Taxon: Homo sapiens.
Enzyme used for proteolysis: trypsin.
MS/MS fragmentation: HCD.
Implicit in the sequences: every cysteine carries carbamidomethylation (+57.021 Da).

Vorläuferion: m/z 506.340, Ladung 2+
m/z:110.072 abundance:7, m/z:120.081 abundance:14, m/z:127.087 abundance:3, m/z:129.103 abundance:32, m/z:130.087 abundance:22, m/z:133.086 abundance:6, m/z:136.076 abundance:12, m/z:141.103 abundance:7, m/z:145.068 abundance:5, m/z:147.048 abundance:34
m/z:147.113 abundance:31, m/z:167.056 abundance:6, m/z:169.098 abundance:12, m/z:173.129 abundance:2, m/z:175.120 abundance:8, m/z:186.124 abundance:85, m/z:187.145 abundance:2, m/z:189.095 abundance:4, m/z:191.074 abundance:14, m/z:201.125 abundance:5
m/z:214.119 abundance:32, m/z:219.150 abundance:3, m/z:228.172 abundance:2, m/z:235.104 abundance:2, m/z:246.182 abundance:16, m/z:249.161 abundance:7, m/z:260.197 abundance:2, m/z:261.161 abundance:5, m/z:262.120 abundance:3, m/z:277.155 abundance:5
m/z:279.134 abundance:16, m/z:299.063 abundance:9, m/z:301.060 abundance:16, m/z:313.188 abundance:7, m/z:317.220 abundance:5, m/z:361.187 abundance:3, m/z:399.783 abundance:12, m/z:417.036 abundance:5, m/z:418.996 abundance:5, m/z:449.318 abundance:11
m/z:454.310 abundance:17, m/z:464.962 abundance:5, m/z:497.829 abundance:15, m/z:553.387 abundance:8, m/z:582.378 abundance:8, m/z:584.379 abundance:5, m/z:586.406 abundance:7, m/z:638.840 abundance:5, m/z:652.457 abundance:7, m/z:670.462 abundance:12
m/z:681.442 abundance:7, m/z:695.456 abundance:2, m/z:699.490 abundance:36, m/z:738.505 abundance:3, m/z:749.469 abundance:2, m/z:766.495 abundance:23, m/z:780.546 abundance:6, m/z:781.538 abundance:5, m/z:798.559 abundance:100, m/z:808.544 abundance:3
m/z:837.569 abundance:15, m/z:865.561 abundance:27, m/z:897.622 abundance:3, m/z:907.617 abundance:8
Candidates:
  NVVLRLAVK [99%]
Modified residues: none
Elemental formula: C46H86N14O11
Calculated mass: 1010.6600 Da
Protein: FERM, ARHGEF and pleckstrin domain-containing protein 2 (FARP2, O94887)
Residues: 114-122
Species: Homo sapiens
Observed mass: 1010.665 Da
Fragment matches: 798.56 y7; 186.12 a2; 699.49 y6; 129.10 y1-H2O; 214.12 b2; 147.11 y1; 865.56 b8; 766.50 b7; 130.09 y1-NH3; 246.18 y2; 837.57 a8; 497.83 p-NH3++; 399.78 y7++; 449.32 y8++; 582.38 b5; 313.19 b3; 586.41 y5; 781.54 y7-NH3; 317.22 y3; 738.51 a7; 897.62 y8; 228.17 y2-H2O; 695.46 b6; 749.47 b7-NH3